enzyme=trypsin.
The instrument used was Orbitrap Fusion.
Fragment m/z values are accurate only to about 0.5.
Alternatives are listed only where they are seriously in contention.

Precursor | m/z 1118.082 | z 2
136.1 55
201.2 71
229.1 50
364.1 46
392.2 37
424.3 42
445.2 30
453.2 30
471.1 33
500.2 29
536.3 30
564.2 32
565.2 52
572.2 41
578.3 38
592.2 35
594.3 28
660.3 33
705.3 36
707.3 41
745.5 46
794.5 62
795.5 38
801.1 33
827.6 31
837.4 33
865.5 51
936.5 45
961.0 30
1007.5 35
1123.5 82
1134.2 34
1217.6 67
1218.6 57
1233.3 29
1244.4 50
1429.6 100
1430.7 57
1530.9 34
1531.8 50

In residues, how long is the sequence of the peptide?
Number of residues: 21.

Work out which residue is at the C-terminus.
Lysine [K].

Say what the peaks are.
y5+ (594.3) | y6+ +L (707.3) | y7+ +S (794.5) | y8+ +A (865.5) | y9+ +A (936.5) | y10+ +A (1007.5) | y12+ +PI (1217.6) | y14+ +PD (1429.6) | y15+ +T (1530.9) | b2+ +EV (229.1) | b3+ +Y (392.2) | b5+ +AE (592.2) | b6+ +L (705.3) | b4-H2O+ (445.2) | a2+ (201.2) | a3+ (364.1) | a5+ (564.2) | Y immonium (136.1) | y7+ isotope (795.5) | y12+ isotope (1218.6) | y14+ isotope (1430.7)

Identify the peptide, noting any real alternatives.
EVYAELTPDPIAAASLGQVYK (0.99)

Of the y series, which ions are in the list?
y5, y6, y7, y8, y9, y10, y12, y14 and y15.

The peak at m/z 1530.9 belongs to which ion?
Identity of m/z 1530.9: y15+ - the last 15 residues (TPDPIAAASLGQVYK), charge 1+.